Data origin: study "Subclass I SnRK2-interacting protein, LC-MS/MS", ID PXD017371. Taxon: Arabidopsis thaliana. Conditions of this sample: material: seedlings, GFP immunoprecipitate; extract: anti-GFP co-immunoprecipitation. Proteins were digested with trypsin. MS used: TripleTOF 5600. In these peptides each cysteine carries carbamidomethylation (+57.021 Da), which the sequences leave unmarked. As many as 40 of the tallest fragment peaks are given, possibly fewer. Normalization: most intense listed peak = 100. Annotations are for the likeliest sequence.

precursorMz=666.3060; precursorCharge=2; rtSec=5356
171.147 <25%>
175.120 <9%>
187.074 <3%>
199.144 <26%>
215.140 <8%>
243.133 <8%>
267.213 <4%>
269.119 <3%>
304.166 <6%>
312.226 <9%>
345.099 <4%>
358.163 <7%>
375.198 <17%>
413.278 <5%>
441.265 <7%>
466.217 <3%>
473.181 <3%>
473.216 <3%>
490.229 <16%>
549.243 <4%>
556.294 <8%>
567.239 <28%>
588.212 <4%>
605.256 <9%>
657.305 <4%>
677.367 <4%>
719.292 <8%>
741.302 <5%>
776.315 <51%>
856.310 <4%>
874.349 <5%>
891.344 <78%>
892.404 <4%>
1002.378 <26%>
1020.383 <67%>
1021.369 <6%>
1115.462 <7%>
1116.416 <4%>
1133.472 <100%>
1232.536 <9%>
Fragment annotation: 1133.472 -> y10, 891.344 -> y8, 1020.383 -> y9, 776.315 -> y7, 567.239 -> y10(2+), 1002.378 -> y9-18, 199.144 -> b2, 171.147 -> a2, 375.198 -> y3, 490.229 -> y4, 175.120 -> y1, 605.256 -> y5, 1232.536 -> y11, 312.226 -> b3, 243.133 -> internal LE, 215.140 -> internal LE-28, 556.294 -> b5, 719.292 -> y6, 1115.462 -> y10-18, 441.265 -> b4, 304.166 -> y2, 413.278 -> a4, 657.305 -> precursor-18(2+)
Potential peptides: {"VVLEDGNDDAER": "near certain"}
Formula: C53H86N16O24
Monoisotopic mass: 1330.6001 Da
Matched intensity: 89%
Bond coverage: 11 of 11
Stretches of unproven order: none